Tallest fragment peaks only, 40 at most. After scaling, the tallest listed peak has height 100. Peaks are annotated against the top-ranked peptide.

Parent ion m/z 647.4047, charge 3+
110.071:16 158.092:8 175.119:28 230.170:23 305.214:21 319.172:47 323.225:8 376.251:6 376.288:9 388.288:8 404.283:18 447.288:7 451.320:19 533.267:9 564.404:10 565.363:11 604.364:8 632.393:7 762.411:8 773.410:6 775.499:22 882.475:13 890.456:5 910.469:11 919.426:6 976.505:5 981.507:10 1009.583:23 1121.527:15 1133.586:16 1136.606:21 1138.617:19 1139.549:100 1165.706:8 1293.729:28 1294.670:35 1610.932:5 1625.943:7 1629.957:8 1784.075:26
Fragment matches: 451.320 (y1 +K[+304.2071]); 565.363 (y2 +N); 775.499 (y4 +PI); 404.283 (b1 +[+304.2071]-V); 604.364 (b3 +AE); 1165.706 (b5 +K[+304.2071]E); 376.288 (a1); 305.214 (intact tag)
Leading candidate: [+304.2071]-VAEK[+304.2071]EPINK[+304.2071] (0.90)
Formula: C69[13C]21H153N15[15N]6O24
Monoisotopic mass: 1939.1924 Da
Precursor mass error: -0.1 ppm
Matched intensity: 18%
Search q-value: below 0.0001
Protein match: Active breakpoint cluster region-related protein (Abr, Q5SSL4)
Organism: Mus musculus
Observed mass: 1939.192 Da
Stretches of unproven order: A2-E3, K4-E5, P6-I7
Further peaks fit a co-eluting peptide: [+304.2071]-AAWEVDSGR/2 at m/z 647.84, with 175.119 (y1); 319.172 (y3); 447.288 (b2); 533.267 (y5); 762.411 (b4); 919.426 (y8); 976.505 (b6)

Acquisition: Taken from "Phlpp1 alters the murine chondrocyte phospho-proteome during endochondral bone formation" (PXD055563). Species sampled: Mus musculus. Recorded for this sample: material: chondrocytes; extract: total protein (unenriched); fraction: 09. The enzyme used for digestion was trypsin. Measurements were performed with Orbitrap Fusion Lumos as the instrument.